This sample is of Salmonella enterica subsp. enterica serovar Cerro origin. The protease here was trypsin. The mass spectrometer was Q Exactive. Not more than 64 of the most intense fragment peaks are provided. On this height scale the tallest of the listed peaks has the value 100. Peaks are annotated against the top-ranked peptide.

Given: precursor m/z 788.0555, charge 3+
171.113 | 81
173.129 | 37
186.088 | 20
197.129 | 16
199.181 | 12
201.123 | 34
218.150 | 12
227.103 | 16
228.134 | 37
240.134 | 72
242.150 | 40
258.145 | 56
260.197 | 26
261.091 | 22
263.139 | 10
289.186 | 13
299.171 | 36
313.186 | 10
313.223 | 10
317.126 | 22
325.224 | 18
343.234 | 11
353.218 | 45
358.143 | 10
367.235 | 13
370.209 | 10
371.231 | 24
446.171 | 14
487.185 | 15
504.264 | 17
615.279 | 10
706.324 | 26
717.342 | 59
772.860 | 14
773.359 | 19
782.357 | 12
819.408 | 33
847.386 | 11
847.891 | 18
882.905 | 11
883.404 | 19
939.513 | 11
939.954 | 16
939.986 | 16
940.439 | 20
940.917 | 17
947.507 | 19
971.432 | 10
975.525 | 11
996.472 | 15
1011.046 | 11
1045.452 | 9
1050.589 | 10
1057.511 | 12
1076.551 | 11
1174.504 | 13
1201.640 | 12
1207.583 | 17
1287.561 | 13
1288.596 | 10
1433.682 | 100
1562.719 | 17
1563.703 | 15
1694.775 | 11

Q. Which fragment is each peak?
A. 1433.682 = y12; 171.113 = b2; 240.134 = b3-18; 717.342 = y12(2+); 258.145 = b3; 353.218 = b4-18; 228.134 = int. IN; 173.129 = int. SL-28; 299.171 = int. INA; 201.123 = int. SL; 819.408 = y7; 706.324 = y6; 260.197 = y2; 371.231 = b4; 317.126 = int. NAM; 261.091 = int. ME; 186.088 = int. NA; 947.507 = y8; 773.359 = y13-17(2+); 883.404 = y15(2+) iso1; 847.891 = y14(2+) iso1; 1562.719 = y13; 1207.583 = y10; 504.264 = y4; 227.103 = int. EP; 996.472 = y17(2+); 487.185 = int. MEPE; 446.171 = int. NAME; 772.860 = y13-18(2+); 882.905 = y15(2+); 343.234 = a4; 847.386 = y14(2+); 1076.551 = y9; 615.279 = int. PEMEK; 358.143 = int. MEP

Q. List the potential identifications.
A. AVSLINAMEPEMEKLSDDELK
Certainty: 0.99

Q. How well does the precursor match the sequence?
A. That is an error of +0.1 ppm, since the calculated m/z is 788.0554.

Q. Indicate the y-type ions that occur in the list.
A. y2, y4, y6, y7, y8, y9, y10, y12, y13, y14, y15 and y17.

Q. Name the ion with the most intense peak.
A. The signal at m/z 1433.682 is annotated y12: the last 12 residues (PEMEKLSDDELK), charge 1+.